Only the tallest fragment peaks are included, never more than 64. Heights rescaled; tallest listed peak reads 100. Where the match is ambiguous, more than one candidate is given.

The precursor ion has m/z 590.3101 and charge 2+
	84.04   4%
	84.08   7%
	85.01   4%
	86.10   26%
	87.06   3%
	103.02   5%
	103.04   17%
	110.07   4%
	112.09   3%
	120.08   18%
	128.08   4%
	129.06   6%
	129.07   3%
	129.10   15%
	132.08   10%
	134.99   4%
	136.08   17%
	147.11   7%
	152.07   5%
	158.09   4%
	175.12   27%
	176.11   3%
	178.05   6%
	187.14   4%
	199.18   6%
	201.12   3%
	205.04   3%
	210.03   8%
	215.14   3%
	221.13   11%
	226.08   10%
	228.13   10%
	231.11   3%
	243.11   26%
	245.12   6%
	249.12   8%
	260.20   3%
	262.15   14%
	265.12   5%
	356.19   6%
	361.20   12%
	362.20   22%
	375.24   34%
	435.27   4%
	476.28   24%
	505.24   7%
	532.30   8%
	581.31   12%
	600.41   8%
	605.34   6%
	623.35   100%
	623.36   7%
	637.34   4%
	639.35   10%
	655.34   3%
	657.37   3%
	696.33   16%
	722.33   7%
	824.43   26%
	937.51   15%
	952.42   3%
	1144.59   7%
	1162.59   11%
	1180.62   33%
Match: NQIKDFASTR, almost certain
PTMs: none | Precursor error: +1.1 ppm | Share of listed intensity explained: 28% | Cleavages seen: 5 of 9 | Protein match: Replication factor C subunit 3 (RFC3, P38629) | Protein positions: 95-104 | Residues whose order the peaks leave open: N1-Q2, F6-T9
Interpreted peaks:
| m/z | ion |
|---|---|
| 175.12 | y1 |
| 581.31 | y5 |
| 696.33 | y6 |
| 824.43 | y7 |
| 937.51 | y8 |
| 243.11 | b2 |
| 356.19 | b3 |
| 158.09 | y1-NH3 |
| 226.08 | b2-NH3 |
| 87.06 | a1 |
| 84.04 | imm Q-NH3 |
| 84.08 | imm K-NH3 |
| 86.10 | imm L/I |
| 112.09 | imm R-NH3 |
| 120.08 | imm F |

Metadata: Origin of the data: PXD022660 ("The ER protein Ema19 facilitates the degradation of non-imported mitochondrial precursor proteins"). The study covers Chlamydomonas reinhardtii and Saccharomyces cerevisiae. Experimental condition: material: cell lysate; medium: full medium with 2% glucose; extract: GFP-Trap co-immunoprecipitation, on-bead tryptic digest. Protease used: trypsin. MS instrument: Q Exactive HF. The peak lists were processed by MaxQuant, which moves fragments of known charge to their 1+ m/z.